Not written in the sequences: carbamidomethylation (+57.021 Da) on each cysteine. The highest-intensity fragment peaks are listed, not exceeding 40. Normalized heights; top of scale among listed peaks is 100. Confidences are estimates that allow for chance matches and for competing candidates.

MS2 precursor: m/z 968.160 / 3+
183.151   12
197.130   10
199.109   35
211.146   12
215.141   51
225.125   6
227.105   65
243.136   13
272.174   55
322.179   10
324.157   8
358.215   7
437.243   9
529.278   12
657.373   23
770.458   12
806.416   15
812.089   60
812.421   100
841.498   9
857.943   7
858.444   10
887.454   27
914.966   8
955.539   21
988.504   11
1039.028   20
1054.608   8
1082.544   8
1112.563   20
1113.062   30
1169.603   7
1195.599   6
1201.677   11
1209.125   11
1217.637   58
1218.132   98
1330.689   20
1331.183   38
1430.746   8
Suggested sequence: ELPEPLFTFNHFNDFVNAIKQEPR
Reliability: 0.99
Lower-ranked matches: -
Theoretical neutral mass: 2901.4450 Da
Precursor neutral mass: 2901.458 Da
Order not shown by the fragments: E1-L2, P3-E4, P5-L6, H11-F12, N13-D14, Q21-E22, P23-R24
Peak assignments:
183.151 → int. LP-CO
199.109 → int. PE-CO
211.146 → int. LP
215.141 → a2
225.125 → b2-H2O
227.105 → int. PE
243.136 → b2
272.174 → y2
322.179 → b3-H2O
324.157 → int. PEP
358.215 → int. PLF
437.243 → int. LPEP
529.278 → y4
657.373 → y5
770.458 → y6
841.498 → y7
857.943 → y14²⁺
858.444 → y14²⁺ isotope
887.454 → y22³⁺
914.966 → y15²⁺
955.539 → y8
988.504 → y16²⁺
1039.028 → y17²⁺
1054.608 → y9
1112.563 → y18²⁺
1113.062 → y18²⁺ isotope
1201.677 → y10
1209.125 → y20-NH3²⁺
1217.637 → y20²⁺
1218.132 → y20²⁺ isotope
1330.689 → y22²⁺
1331.183 → y22²⁺ isotope
1430.746 → y12

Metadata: organism=Homo sapiens. Enzyme used for proteolysis: trypsin. The method of fragmentation was HCD.